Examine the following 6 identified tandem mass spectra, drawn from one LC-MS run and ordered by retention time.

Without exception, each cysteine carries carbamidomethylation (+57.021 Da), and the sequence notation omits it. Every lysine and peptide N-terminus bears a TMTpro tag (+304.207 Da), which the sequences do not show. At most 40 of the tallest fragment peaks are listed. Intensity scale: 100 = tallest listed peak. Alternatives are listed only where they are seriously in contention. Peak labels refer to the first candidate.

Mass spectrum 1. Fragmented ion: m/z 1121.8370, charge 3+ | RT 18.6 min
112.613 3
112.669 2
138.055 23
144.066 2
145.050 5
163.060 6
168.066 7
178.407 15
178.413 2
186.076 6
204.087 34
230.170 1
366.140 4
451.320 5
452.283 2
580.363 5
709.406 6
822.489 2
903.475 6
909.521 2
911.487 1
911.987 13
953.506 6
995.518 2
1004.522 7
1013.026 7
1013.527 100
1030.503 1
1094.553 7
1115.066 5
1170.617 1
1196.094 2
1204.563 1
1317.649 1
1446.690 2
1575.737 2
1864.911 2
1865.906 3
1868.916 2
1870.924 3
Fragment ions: y1 +K at 451.320, y2 +E at 580.363, y3 +E at 709.406, y4 +L at 822.489, y5 +S at 909.521, y8 +SSS at 1170.617, b1 +F at 452.283, oxonium HexNAc fragment at 138.055, oxonium HexNAc fragment at 144.066, oxonium HexNAc-2H2O at 168.066, oxonium HexNAc-H2O at 186.076, oxonium HexNAc at 204.087, oxonium HexHexNAc at 366.140, Y0++ at 911.987, Y1++ at 1013.527, Y2++ at 1115.066, Y3++ at 1196.094
Proposed sequence: FN[Glycan:HexNAc2Hex7]SSSSSLEEK - 90%
PTMs: an N-glycan of composition HexNAc2Hex7 on N2
Cleavages seen: 7 of 10
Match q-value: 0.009

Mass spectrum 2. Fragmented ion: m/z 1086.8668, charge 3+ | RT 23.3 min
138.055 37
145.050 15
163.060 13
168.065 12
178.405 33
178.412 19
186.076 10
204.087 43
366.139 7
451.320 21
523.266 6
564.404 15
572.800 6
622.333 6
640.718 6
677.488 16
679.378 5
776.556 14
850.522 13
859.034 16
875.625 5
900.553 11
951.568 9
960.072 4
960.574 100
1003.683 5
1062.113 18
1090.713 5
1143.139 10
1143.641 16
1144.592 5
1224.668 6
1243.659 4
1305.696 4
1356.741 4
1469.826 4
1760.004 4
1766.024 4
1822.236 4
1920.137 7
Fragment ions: y1 +K at 451.320, y2 +L at 564.404, y3 +L at 677.488, y4 +V at 776.556, y5 +V at 875.625, y7 +GA at 1003.683, y8 +S at 1090.713, oxonium HexNAc fragment at 138.055, oxonium HexNAc-2H2O at 168.065, oxonium HexNAc-H2O at 186.076, oxonium HexNAc at 204.087, oxonium HexHexNAc at 366.139, Y1+++ at 640.718, Y0++ at 859.034, Y1++ at 960.574, Y2++ at 1062.113, Y3++ at 1143.139, Y1 at 1920.137, Y3++ M+1 at 1143.641
Proposed sequence: AN[Glycan:HexNAc2Hex7]HSGAVVLLK picked at isotope +1 - 90%
PTMs: an N-glycan of composition HexNAc2Hex7 on N2
Cleavages seen: 7 of 10
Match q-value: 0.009

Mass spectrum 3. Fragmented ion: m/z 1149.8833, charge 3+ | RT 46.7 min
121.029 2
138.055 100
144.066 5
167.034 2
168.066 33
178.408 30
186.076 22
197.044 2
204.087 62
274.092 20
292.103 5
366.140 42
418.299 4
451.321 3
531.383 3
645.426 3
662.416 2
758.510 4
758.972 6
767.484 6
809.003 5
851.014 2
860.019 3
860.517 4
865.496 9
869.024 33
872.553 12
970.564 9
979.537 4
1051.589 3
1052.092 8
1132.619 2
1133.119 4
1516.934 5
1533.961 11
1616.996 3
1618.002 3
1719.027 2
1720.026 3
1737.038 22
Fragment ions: y1 +K at 451.321, y3 +PN at 662.416, b1 +L at 418.299, b2 +L at 531.383, b3 +N at 645.426, b4 +I at 758.510, b5 +N at 872.553, oxonium HexNAc fragment at 138.055, oxonium HexNAc fragment at 144.066, oxonium HexNAc-2H2O at 168.066, oxonium HexNAc-H2O at 186.076, oxonium HexNAc at 204.087, oxonium NeuAc-H2O at 274.092, oxonium NeuAc at 292.103, oxonium HexHexNAc at 366.140, Y0++ at 767.484, Y1++ at 869.024, Y2++ at 970.564, Y3++ at 1051.589, Y4++ at 1132.619, Y0 at 1533.961, Y1 at 1737.038, Y3++ M+1 at 1052.092, Y4++ M+1 at 1133.119
Proposed sequence: LLNINPN[Glycan:HexNAc4Hex5NeuAc1]K - 90%
PTMs: an N-glycan of composition HexNAc4Hex5NeuAc1 on N7
Cleavages seen: 6 of 7
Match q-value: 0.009

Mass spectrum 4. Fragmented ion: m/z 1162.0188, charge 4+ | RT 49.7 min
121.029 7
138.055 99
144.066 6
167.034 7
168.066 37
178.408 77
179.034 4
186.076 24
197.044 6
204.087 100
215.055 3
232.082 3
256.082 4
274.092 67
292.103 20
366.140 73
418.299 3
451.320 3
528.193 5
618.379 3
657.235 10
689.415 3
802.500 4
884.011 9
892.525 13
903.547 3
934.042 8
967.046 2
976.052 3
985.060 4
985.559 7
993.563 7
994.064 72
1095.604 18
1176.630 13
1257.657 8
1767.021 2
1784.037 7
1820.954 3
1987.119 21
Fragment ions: y1 +K at 451.320, b1 +L at 418.299, b3 +AE at 618.379, b4 +A at 689.415, b5 +L at 802.500, b6 +T at 903.547, oxonium HexNAc fragment at 138.055, oxonium HexNAc fragment at 144.066, oxonium HexNAc-2H2O at 168.066, oxonium HexNAc-H2O at 186.076, oxonium HexNAc at 204.087, oxonium NeuAc-H2O at 274.092, oxonium NeuAc at 292.103, oxonium HexHexNAc at 366.140, oxonium Hex2HexNAc at 528.193, oxonium HexHexNAcNeuAc at 657.235, Y0++ at 892.525, Y1++ at 994.064, Y2++ at 1095.604, Y3++ at 1176.630, Y4++ at 1257.657, Y0 at 1784.037, Y1 at 1987.119
Proposed sequence: LAEALTTSQN[Glycan:HexNAc5Hex6NeuAc3]K - 90%
PTMs: an N-glycan of composition HexNAc5Hex6NeuAc3 on N10
Cleavages seen: 6 of 10
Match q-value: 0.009

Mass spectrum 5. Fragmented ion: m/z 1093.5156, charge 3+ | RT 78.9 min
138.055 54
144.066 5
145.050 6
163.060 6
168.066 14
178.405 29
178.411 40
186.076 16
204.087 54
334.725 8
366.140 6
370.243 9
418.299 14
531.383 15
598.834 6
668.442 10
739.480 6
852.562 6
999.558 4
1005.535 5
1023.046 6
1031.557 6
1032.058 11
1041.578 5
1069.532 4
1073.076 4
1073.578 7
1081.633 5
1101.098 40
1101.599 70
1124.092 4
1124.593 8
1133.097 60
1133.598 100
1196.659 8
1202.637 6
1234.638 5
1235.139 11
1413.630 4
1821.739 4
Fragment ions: b1 +L at 418.299, b2 +L at 531.383, b3 +H at 668.442, b3++ at 334.725, b4 +A at 739.480, b4++ at 370.243, b5 +L at 852.562, b8 +GGD at 1081.633, b9 +D at 1196.659, b9++ at 598.834, oxonium HexNAc fragment at 138.055, oxonium HexNAc fragment at 144.066, oxonium HexNAc-2H2O at 168.066, oxonium HexNAc-H2O at 186.076, oxonium HexNAc at 204.087, oxonium HexHexNAc at 366.140, Y0++ at 1031.557, Y1++ at 1133.097, Y2++ at 1234.638, Y0++ M+1 at 1032.058, Y1++ M+1 at 1133.598, Y2++ M+1 at 1235.139
Proposed sequence: LLHALGGDDFLGM[Oxidation]LN[Glycan:HexNAc2Hex5]R - 90%
PTMs: oxidation on M13 and an N-glycan of composition HexNAc2Hex5 on N15
Cleavages seen: 7 of 15
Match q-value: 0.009

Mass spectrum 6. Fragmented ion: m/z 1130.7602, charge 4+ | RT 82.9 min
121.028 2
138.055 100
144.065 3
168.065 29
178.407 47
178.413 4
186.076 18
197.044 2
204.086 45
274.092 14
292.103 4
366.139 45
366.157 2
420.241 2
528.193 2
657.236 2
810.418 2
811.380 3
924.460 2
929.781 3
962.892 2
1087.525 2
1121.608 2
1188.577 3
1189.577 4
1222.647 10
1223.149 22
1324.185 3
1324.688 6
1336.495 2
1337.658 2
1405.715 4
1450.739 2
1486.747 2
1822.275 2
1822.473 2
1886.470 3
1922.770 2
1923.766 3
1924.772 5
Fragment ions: b1 +D at 420.241, b4 +FED at 811.380, b5 +L at 924.460, b6 +Y at 1087.525, b7 +T at 1188.577, oxonium HexNAc fragment at 138.055, oxonium HexNAc fragment at 144.065, oxonium HexNAc-2H2O at 168.065, oxonium HexNAc-H2O at 186.076, oxonium HexNAc at 204.086, oxonium NeuAc-H2O at 274.092, oxonium NeuAc at 292.103, oxonium HexHexNAc at 366.139, oxonium Hex2HexNAc at 528.193, oxonium HexHexNAcNeuAc at 657.236, Y1++ at 1222.647, Y2++ at 1324.185, b7 M+1 at 1189.577, Y1++ M+1 at 1223.149, Y2++ M+1 at 1324.688
Proposed sequence: DFEDLYTPVN[Glycan:HexNAc5Hex6NeuAc1]GSIVIVR - 90%
PTMs: an N-glycan of composition HexNAc5Hex6NeuAc1 on N10
Cleavages seen: 5 of 16
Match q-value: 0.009

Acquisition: The specimen is from Homo sapiens. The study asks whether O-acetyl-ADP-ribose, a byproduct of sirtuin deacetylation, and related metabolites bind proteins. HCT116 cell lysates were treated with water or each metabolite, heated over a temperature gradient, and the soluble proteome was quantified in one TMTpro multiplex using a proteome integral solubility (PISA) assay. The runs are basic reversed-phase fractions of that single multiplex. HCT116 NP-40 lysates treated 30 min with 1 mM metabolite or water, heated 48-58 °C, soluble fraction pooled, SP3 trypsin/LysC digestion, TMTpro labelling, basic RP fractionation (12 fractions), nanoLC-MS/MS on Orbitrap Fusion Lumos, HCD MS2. The sample was digested using trypsin. The peptide ions were fragmented by HCD; the mass spectrometer was Orbitrap Fusion Lumos.